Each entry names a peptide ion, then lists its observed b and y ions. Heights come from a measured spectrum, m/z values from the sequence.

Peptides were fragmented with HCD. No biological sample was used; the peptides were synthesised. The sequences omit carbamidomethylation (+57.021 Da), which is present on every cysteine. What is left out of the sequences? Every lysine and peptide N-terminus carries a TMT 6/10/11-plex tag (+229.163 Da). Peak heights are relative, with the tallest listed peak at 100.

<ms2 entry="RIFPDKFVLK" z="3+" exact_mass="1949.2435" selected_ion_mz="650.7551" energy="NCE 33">
<mass>376.28 386.27 429.76 489.36 499.36 546.88 588.43 604.39 608.38 652.92 681.92 726.45 731.45 735.50 783.00 787.99 858.50 1092.75</mass>
<h>15 12 16 13 2 100 6 1 10 12 8 6 9 5 10 6 31 3</h>
<ann>"y1" "b1" "b5(2+)" "y2" "b2" "y5(2+)" "y3" "y6(2+)" "b6(2+)" "y7(2+)" "b7(2+)" "y8(2+)" "b8(2+)" "y4" "y9(2+)" "b9(2+)" "b5" "y5"</ann>
</ms2>

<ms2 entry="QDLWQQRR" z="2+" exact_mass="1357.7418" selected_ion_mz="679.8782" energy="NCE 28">
<mass>175.12 358.23 443.75 459.28 473.26 501.27 586.34 587.34 592.82 772.42 773.42 886.50 900.48 1001.53 1028.54 1184.64</mass>
<h>100 17 15 2 73 6 24 6 15 19 6 25 14 8 14 42</h>
<ann>"y1" "b1" "y6(2+)" "y3" "b2" "y7(2+)" "b3" "y4" "b7(2+)" "b4" "y5" "y6" "b5" "y7" "b6" "b7"</ann>
</ms2>

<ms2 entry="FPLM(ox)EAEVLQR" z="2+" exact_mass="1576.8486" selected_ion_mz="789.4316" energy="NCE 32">
<mass>175.12 303.18 377.24 416.26 474.29 515.33 587.38 601.32 644.37 715.41 734.41 844.45 863.45 934.49 991.49 1063.53 1104.57 1162.60 1201.62 1275.69 1403.74</mass>
<h>22 3 100 4 4 17 9 5 3 18 3 9 4 2 3 8 2 5 21 2 2</h>
<ann>"y1" "y2" "b1" "y3" "b2" "y4" "b3" "y10(2+)" "y5" "y6" "b4" "y7" "b5" "b6" "y8" "b7" "y9" "b8" "y10" "b9" "b10"</ann>
</ms2>

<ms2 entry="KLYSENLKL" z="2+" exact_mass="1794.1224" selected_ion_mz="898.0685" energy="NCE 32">
<mass>489.36 540.33 587.43 597.35 602.44 653.89 700.51 716.49 832.52 845.53 863.58 932.56 950.61 1079.65 1095.62 1193.69 1208.71 1306.78</mass>
<h>25 1 46 4 10 4 23 18 100 7 18 20 6 14 19 11 23 10</h>
<ann>"y2" "b5(2+)" "b1" "b6(2+)" "y3" "b7(2+)" "b2" "y4" "b8(2+)" "y5" "b3" "y6" "b4" "b5" "y7" "b6" "y8" "b7"</ann>
</ms2>

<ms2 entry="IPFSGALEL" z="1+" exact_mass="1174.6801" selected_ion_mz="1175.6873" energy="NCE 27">
<mass>343.25 440.31 587.38 589.32 674.41 731.43 802.47 833.44 915.55 1044.59</mass>
<h>64 4 11 4 12 9 25 100 32 41</h>
<ann>"b1" "b2" "b3" "y6" "b4" "b5" "b6" "y8" "b7" "b8"</ann>
</ms2>

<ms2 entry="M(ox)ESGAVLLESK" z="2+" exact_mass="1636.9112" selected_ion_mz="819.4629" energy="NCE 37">
<mass>376.28 377.21 463.31 506.25 592.35 593.28 650.30 705.43 721.34 818.52 820.41 917.59 933.49 988.62 1045.65 1132.68 1175.62 1261.72</mass>
<h>45 12 100 9 53 2 4 53 15 55 14 23 9 9 23 22 3 17</h>
<ann>"y1" "b1" "y2" "b2" "y3" "b3" "b4" "y4" "b5" "y5" "b6" "y6" "b7" "y7" "y8" "y9" "b9" "y10"</ann>
</ms2>

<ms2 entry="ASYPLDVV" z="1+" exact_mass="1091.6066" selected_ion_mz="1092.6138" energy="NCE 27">
<mass>301.21 388.24 542.32 551.30 648.36 705.38 761.44 876.47 975.53</mass>
<h>15 19 16 85 5 5 16 100 38</h>
<ann>"b1" "b2" "y5" "b3" "b4" "y6" "b5" "b6" "b7"</ann>
</ms2>

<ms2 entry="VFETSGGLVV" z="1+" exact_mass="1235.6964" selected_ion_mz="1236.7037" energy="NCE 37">
<mass>329.24 476.31 605.35 706.40 793.43 850.45 907.47 1020.56 1119.62</mass>
<h>100 57 85 34 21 30 86 28 6</h>
<ann>"b1" "b2" "b3" "b4" "b5" "b6" "b7" "b8" "b9"</ann>
</ms2>

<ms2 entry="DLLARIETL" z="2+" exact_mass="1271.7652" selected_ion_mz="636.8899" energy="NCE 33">
<mass>132.10 233.15 345.20 362.19 399.76 456.30 458.28 520.82 571.37 631.38 642.40 702.41 798.50 815.50 928.58</mass>
<h>12 42 73 4 54 10 23 100 72 4 19 13 2 14 29</h>
<ann>"y1" "y2" "b1" "y3" "b5(2+)" "b6(2+)" "b2" "b7(2+)" "b3" "y5" "b4" "y6" "b5" "y7" "y8"</ann>
</ms2>

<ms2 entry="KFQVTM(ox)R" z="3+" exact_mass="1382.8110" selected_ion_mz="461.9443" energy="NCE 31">
<mass>175.12 294.22 367.75 423.20 431.78 481.32 522.27 531.84 605.36 650.33 797.40</mass>
<h>83 40 28 3 66 67 5 100 53 7 12</h>
<ann>"y1" "b1(2+)" "b2(2+)" "y3" "b3(2+)" "b4(2+)" "y4" "b5(2+)" "b6(2+)" "y5" "y6"</ann>
</ms2>

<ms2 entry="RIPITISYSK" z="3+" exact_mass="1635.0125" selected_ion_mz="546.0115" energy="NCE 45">
<mass>193.64 250.18 298.71 355.25 376.28 386.27 405.77 462.32 463.31 499.36 505.83 596.41 626.37 709.49 713.40 810.54 826.49 923.62 927.53 1010.66 1137.67 1173.72 1260.75</mass>
<h>44 8 27 14 45 49 28 9 100 9 8 7 37 10 68 18 13 3 8 5 2 2 2</h>
<ann>"b1(2+)" "b2(2+)" "b3(2+)" "b4(2+)" "y1" "b1" "b5(2+)" "b6(2+)" "y2" "b2" "b7(2+)" "b3" "y3" "b4" "y4" "b5" "y5" "b6" "y6" "b7" "y8" "b8" "b9"</ann>
</ms2>